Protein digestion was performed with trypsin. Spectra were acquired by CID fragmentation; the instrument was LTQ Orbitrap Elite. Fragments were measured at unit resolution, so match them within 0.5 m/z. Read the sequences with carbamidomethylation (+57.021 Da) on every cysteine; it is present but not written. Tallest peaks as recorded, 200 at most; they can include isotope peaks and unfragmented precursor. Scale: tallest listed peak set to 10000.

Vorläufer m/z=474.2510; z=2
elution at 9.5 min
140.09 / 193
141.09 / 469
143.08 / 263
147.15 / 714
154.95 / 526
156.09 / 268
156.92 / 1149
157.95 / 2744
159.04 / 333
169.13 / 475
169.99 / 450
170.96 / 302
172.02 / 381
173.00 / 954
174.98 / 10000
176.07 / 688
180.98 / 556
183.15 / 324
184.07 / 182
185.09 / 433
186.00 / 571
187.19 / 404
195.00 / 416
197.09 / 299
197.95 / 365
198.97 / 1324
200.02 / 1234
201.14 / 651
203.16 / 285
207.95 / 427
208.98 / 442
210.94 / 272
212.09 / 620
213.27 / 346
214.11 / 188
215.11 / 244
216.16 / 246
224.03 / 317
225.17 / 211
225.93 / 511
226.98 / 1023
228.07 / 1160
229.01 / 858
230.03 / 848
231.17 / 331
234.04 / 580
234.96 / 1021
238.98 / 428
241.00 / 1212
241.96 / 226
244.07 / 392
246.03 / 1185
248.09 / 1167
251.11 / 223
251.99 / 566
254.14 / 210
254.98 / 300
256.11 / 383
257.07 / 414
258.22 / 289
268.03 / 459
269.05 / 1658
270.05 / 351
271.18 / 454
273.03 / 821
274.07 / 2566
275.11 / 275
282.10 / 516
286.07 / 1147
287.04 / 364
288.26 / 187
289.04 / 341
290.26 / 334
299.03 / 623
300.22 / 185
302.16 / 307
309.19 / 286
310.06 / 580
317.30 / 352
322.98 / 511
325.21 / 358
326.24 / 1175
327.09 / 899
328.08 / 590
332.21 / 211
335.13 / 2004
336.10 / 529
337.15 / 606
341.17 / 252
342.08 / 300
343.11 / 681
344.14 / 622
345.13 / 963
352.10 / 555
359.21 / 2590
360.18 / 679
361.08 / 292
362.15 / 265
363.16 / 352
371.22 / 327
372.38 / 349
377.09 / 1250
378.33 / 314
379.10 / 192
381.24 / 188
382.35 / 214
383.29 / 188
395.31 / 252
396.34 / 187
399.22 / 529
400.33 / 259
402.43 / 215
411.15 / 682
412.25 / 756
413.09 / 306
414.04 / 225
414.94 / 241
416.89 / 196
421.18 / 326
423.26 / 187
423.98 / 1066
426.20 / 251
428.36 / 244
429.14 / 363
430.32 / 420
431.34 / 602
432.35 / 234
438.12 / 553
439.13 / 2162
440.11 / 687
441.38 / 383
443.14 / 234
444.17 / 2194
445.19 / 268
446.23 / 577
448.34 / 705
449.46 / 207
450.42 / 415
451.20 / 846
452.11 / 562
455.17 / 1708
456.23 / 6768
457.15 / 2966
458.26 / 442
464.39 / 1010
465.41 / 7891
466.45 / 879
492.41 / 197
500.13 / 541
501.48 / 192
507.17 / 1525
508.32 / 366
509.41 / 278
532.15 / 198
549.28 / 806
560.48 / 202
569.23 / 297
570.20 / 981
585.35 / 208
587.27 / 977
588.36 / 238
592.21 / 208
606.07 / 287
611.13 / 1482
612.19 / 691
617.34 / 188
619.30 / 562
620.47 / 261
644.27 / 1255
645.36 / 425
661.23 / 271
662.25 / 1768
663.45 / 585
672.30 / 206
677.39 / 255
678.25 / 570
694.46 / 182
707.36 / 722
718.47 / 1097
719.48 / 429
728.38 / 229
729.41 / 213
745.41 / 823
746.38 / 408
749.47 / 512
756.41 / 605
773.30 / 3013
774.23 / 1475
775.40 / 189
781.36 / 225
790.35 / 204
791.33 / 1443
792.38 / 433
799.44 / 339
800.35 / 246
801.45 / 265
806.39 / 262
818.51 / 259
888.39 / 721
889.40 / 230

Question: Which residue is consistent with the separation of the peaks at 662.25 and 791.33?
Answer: The two peaks differ by 129.08; this matches glutamate (E), residue mass 129.04.

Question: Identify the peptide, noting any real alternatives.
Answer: RELTSGER
Probability: 99%

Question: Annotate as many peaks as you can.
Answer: y(1)+ 174.98 | prec-H2O++ 465.41 | b(7)+ 773.30 | y(6)+ 662.25 | b(2)-NH3+ 269.05 | b(7)+ 13C 774.23 | y(7)+ 791.33 | b(6)+ 644.27 | b(2)+ 286.07 | b(5)-NH3+ 570.20 | b(5)+ 587.27 | y(5)+ 549.28 | y(6)+ 13C 663.45 | b(3)+ 399.22 | b(2)-H2O+ 268.03 | y(7)+ 13C 792.38 | b(6)+ 13C 645.36 | b(5)-H2O+ 569.23 | b(5)+ 13C 588.36

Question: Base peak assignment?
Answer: That peak, m/z 174.98, is y(1)+: the last residue (R), charge 1+.

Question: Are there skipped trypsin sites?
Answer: Missed cleavages: 1; C-terminal to R1.

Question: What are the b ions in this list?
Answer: b2, b3, b5, b6 and b7.